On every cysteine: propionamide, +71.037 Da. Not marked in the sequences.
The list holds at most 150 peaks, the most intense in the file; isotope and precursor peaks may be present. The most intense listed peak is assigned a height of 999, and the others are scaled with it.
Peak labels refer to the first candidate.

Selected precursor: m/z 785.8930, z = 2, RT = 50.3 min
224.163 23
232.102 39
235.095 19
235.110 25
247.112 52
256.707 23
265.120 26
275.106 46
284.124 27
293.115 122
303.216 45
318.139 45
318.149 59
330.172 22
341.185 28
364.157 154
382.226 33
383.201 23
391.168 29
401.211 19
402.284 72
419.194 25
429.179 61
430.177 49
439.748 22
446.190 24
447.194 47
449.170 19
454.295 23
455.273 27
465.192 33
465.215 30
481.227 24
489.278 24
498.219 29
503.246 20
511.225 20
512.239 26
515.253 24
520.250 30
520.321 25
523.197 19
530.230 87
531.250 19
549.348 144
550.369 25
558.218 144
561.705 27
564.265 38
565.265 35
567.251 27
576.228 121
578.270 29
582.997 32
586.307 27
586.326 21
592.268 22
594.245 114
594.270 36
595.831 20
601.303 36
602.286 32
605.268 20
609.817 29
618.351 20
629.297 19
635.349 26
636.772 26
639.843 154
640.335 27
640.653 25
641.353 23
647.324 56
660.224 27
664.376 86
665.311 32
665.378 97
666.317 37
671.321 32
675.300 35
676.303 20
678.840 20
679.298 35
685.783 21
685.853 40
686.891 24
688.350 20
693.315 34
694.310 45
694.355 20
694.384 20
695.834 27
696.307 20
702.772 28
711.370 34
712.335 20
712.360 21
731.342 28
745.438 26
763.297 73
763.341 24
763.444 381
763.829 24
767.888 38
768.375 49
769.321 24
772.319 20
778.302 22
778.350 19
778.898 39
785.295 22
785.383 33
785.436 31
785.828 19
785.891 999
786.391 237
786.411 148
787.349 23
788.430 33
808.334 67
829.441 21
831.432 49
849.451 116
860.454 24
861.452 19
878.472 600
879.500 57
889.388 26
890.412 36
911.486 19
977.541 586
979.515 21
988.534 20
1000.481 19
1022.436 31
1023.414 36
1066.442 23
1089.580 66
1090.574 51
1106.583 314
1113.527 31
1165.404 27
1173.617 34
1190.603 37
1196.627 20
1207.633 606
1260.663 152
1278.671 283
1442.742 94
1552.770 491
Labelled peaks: [(235.11, "int. YA"), (265.12, "a2+"), (275.11, "b2-H2O+"), (293.12, "b2+"), (303.22, "y2+"), (364.16, "b3+"), (382.23, "y6++"), (402.28, "y3+"), (439.75, "y7++"), (447.19, "b4-H2O+"), (465.19, "b4+"), (489.28, "y8++"), (549.35, "y4+"), (576.23, "b5-H2O+"), (594.25, "b5+"), (639.84, "y11++"), (664.38, "y5+"), (665.31, "a6+"), (675.30, "b6-H2O+"), (676.30, "b6-H2O+ isotope"), (693.32, "b6+"), (712.36, "y12-H2O++"), (745.44, "y6-H2O+"), (763.44, "y6+"), (785.89, "parent++"), (786.39, "parent++ isotope"), (808.33, "b7+"), (860.45, "y7-H2O+"), (861.45, "y7-H2O+ isotope"), (878.47, "y7+"), (889.39, "b8-H2O+"), (977.54, "y8+"), (1022.44, "b9+"), (1089.58, "y9-NH3+"), (1106.58, "y9+"), (1190.60, "y10-NH3+"), (1207.63, "y10+"), (1260.66, "y11-H2O+"), (1278.67, "y11+")]
Possible peptides: {"EYATEVDVDFVRK": 0.99}
Elemental formula: C70H107N17O24
Calculated monoisotopic mass: 1569.7675 Da
Precursor mass error: +2.5 ppm
Intensity explained: 58%
Bonds covered: 10 of 12
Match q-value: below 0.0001
Measured neutral mass: 1569.771 Da
Order taken from the database: E1-Y2, R12-K13

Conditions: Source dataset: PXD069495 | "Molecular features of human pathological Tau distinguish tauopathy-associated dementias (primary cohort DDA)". Sample from Homo sapiens. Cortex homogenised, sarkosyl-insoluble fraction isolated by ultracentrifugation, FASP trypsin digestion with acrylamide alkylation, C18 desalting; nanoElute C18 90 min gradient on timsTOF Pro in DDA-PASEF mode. The proteins had been digested by trypsin. Acquired on timsTOF Pro.